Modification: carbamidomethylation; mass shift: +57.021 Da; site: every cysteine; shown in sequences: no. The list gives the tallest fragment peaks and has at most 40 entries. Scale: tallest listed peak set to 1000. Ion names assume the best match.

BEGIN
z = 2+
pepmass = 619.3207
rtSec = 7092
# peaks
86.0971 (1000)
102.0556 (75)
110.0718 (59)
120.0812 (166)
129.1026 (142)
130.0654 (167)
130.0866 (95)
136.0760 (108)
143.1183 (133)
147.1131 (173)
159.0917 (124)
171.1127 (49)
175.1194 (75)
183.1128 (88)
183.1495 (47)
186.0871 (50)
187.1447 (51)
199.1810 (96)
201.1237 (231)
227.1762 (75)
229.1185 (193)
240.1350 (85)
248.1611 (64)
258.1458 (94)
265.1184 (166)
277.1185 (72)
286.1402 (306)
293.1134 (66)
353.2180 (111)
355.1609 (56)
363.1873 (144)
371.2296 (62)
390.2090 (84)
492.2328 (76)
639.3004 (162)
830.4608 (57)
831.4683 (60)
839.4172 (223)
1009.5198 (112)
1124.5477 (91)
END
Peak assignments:
ion	m/z
y_1+ +K	147.1131
y_3+ +SE	363.1873
y_4+ +E	492.2328
y_5+ +F	639.3004
y_7+ +SI	839.4172
y_9+ +GI	1009.5198
y_10+ +N[Deamidated]	1124.5477
b_2+ +IN[Deamidated]	229.1185
b_3+ +G	286.1402
y_1-H2O+	129.1026
y_1-NH3+	130.0866
a_2+	201.1237
a_3+	258.1458
internal GI-CO	143.1183
internal GI	171.1127
internal FE	277.1185
internal GISI	371.2296
imm(L/I)	86.0971
imm(E)	102.0556
imm(F)	120.0812
Assignment: IN[Deamidated]GISIFESEK (prob. 99%)
Mods: deamidation on N2; Theoretical neutral mass: 1236.6238 Da; Mass error: +2.5 ppm; From protein: Eukaryotic translation initiation factor 3 subunit B (eif-3.B, Q9XWI6); Neutral mass: 1236.627 Da; Order not shown by the fragments: S5-I6, S9-E10

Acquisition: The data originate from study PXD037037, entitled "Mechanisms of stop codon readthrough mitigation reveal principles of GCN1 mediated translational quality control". Species listed for the study: Caenorhabditis elegans and Homo sapiens. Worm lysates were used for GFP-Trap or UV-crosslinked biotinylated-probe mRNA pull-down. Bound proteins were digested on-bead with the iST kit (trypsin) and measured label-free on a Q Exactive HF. Proteins were digested with trypsin. The instrument in this experiment was Q Exactive HF; ions were fragmented by HCD.